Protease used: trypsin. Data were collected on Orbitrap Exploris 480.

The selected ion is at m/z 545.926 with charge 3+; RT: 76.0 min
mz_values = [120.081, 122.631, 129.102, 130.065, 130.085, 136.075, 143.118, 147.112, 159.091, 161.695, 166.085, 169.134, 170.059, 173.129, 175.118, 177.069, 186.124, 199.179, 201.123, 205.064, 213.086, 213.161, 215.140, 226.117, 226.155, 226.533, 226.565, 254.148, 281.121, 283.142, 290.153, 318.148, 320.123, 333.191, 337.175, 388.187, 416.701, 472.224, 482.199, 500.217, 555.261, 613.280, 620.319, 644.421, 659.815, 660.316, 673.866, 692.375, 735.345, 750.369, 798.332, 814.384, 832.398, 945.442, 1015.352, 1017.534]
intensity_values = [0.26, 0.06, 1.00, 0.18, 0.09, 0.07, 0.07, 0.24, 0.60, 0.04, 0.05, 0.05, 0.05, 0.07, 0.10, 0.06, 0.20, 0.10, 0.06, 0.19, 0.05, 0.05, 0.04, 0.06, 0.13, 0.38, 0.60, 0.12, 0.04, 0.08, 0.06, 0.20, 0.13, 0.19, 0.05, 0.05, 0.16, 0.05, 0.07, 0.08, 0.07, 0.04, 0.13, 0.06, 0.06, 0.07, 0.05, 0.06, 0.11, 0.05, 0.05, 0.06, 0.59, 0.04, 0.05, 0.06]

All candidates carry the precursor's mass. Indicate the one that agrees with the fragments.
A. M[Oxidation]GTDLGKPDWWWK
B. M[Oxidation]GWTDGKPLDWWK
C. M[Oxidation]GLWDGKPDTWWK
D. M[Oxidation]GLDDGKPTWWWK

C, namely M[Oxidation]GLWDGKPDTWWK. The matched b and y ions number 3 for A, 3 for B, 9 for C and 5 for D.

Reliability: 99%
Identified fragments:
129.102  y1-H2O
130.085  y1-NH3
147.112  y1
159.091  Imm-W
177.069  a2
205.064  b2
254.148  b3-CH4SO
290.153  a3
318.148  b3
333.191  y2
416.701  y6++
500.217  b9-NH3++
620.319  y4
659.815  y10++
660.316  y10++ 13C
735.345  y5
814.384  y6-H2O
832.398  y6